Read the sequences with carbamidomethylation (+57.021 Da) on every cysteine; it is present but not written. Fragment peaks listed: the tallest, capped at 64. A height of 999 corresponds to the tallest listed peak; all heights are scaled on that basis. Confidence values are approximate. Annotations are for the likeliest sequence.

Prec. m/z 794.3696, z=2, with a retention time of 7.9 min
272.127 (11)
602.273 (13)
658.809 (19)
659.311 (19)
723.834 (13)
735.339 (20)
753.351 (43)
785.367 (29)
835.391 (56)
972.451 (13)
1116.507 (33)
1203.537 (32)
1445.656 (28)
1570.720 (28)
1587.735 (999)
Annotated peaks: 835.391 y7 | 972.451 y8 | 1116.507 y10 | 1203.537 y11 | 602.273 y11^2 | 658.809 y12^2 | 1445.656 y13 | 272.127 b3 | 753.351 b8 | 735.339 b8-18 | 785.367 parent-18^2 | 1587.735 parent | 659.311 y12^2 M+1
Possible sequences:
1. AAELSGSHPDYNQAK 90%
Modifications: none | Formula: C67H102N20O25 | Theoretical neutral mass: 1586.7325 Da | Precursor mass error: -4.9 ppm | Bonds covered: 6 of 14 | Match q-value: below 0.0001 | Taxon: Saccharomyces cerevisiae | Observed mass: 1586.725 Da | Order not shown by the fragments: G6-S7, P9-K15

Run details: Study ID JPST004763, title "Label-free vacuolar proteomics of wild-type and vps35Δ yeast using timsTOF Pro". Sample species: Saccharomyces cerevisiae. Experimental condition: strain: BY4741; material: isolated vacuoles; genotype: vps35 deletion; time: stationary phase. Peptides were generated by digestion with trypsin. Source instrument: timsTOF Pro.